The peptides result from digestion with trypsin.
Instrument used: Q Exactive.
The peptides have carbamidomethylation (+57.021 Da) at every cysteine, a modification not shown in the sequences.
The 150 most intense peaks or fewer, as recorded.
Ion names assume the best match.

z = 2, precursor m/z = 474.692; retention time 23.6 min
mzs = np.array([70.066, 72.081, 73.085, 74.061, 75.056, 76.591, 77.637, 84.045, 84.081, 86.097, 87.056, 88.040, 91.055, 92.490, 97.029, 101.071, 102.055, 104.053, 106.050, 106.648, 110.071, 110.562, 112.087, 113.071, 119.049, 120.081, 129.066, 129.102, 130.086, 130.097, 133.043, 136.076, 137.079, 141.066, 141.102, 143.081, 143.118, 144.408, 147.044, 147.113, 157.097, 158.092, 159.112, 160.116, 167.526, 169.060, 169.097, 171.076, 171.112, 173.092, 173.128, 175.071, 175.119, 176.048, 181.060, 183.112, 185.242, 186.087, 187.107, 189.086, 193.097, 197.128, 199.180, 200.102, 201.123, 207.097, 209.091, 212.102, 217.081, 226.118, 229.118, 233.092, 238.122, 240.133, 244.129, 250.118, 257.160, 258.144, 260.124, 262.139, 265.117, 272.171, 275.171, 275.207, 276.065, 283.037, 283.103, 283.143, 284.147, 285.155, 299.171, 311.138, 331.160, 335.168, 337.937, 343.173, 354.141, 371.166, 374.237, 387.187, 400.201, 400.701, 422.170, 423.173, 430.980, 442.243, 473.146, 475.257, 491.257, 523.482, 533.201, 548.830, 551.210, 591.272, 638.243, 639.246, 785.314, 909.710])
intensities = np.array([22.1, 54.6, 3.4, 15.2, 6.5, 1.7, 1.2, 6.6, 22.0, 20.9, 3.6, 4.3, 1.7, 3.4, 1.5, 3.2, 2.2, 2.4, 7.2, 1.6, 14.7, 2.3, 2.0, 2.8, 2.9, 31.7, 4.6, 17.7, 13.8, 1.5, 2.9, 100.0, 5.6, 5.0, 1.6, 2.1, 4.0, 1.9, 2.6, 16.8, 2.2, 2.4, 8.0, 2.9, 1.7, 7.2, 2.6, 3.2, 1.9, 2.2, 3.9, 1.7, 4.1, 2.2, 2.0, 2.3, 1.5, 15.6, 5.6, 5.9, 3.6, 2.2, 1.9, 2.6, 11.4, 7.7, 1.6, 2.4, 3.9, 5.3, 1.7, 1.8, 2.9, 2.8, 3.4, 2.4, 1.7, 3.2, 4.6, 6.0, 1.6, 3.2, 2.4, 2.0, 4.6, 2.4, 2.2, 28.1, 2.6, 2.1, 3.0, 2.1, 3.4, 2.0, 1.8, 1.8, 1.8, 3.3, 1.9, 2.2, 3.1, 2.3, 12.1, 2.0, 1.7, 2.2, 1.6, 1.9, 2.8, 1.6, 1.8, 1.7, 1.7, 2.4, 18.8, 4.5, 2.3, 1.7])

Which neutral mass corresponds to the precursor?
Evaluating 2 × (m/z − 1.00728) gives 947.369 Da.

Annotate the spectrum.
147.113  y1
262.139  y2
422.170  y3
551.210  y4
638.243  y5
785.314  y6
311.138  b2
129.102  y1-H2O
130.086  y1-NH3
244.129  y2-H2O
533.201  y4-H2O
283.143  a2
84.045  imm(E-H2O)
84.081  imm(K-NH3)
88.040  imm(D)
102.055  imm(E)
120.081  imm(F)
133.043  imm(C(cam))
136.076  imm(Y)
137.079  imm(Y) 13C
284.147  a2 13C
423.173  y3 13C
639.246  y5 13C

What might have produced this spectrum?
YFSECDK (very high)

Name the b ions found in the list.
b2.